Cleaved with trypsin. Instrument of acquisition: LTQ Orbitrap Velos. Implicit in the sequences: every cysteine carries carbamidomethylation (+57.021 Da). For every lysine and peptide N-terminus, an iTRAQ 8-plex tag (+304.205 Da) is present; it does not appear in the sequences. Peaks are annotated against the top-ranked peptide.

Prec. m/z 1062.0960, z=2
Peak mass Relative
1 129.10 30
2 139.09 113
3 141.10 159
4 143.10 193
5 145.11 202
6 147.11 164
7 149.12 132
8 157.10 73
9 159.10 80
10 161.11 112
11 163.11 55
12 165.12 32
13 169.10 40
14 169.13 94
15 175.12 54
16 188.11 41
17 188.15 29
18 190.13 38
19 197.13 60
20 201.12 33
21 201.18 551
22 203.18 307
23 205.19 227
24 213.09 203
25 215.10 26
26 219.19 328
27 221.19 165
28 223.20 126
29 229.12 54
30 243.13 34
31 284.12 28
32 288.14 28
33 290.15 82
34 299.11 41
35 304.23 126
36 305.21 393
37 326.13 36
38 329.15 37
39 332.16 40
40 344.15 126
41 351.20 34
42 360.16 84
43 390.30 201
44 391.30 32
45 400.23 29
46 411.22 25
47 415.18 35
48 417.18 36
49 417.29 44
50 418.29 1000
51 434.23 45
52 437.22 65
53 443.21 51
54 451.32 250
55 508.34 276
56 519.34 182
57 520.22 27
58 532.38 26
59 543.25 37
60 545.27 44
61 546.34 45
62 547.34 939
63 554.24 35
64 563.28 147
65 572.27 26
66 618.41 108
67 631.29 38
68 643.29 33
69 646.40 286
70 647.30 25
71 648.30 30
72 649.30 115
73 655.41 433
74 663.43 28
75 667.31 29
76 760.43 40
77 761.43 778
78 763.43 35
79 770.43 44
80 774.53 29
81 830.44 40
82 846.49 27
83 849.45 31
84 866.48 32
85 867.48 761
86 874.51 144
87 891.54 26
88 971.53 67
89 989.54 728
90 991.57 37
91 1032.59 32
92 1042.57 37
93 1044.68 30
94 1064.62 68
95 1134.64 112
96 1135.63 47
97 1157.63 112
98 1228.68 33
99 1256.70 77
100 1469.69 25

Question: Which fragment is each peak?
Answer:
- y1+, 451.32
- y2+, 508.34
- y3+, 655.41
- y4+, 770.43
- y5+, 867.48
- y8+, 1134.64
- b1+, 418.29
- b2+, 547.34
- b3+, 646.40
- b4+, 761.43
- b5+, 874.51
- b6+, 989.54
- b8+, 1157.63
- b9+, 1256.70
- b6-H2O+, 971.53
- b7-H2O+, 1042.57
- a1+, 390.30
- a2+, 519.34
- a3+, 618.41
- AP-CO internal, 141.10
- AP internal, 169.10
- PV-CO internal, 169.13
- PV internal, 197.13
- EV-CO internal, 201.12
- PD internal, 213.09
- VD internal, 215.10
- EV internal, 229.12
- DAP internal, 284.12
- EVD internal, 344.15
- PDF internal, 360.16
- PDFG internal, 417.18
- VDLD internal, 443.21
- tag ion, 305.21

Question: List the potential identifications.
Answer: IEVDLDAPVPDFGK (near certain)

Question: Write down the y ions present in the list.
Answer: y1, y2, y3, y4, y5 and y8.